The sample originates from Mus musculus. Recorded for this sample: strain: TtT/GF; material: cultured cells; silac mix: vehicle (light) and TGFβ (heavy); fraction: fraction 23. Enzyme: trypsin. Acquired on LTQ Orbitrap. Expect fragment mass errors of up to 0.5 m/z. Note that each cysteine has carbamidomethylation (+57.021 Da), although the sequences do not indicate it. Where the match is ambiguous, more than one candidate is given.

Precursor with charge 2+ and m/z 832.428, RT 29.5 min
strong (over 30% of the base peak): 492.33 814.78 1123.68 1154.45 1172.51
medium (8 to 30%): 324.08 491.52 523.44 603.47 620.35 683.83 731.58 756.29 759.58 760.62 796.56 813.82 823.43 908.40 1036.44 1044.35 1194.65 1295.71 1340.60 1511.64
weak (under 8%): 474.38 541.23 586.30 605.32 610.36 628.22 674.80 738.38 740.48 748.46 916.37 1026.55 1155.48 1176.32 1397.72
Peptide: ALLATASQCQQPAGNK[Label:13C(6)] 0.99
Formula: C62[13C]6H116N22O24S
Calculated monoisotopic mass: 1662.8455 Da
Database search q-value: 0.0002
Source protein: Adenylyl cyclase-associated protein 1 (Cap1, P40124)
Residues: 84-99
Precursor neutral mass: 1662.841 Da
Order not fixed by the main ion series: A1-L2, P12-A13
Peak annotations: y3 (324.08) | y5-H2O (474.38) | y5 (492.33) | b6-H2O (523.44) | b6 (541.23) | b7-H2O (610.36) | y6 (620.35) | b7 (628.22) | y13-H2O++ (674.80) | y13++ (683.83) | b8-H2O (738.38) | y14++ (740.48) | y7 (748.46) | b8 (756.29) | parent-H2O++ (823.43) | y8 (908.40) | b9 (916.37) | b10-H2O (1026.55) | y9 (1036.44) | b10 (1044.35) | y10 (1123.68) | b11-H2O (1154.45) | b11 (1172.51) | y11-H2O (1176.32) | y11 (1194.65) | y12 (1295.71) | b13 (1340.60) | b14 (1397.72) | b15 (1511.64)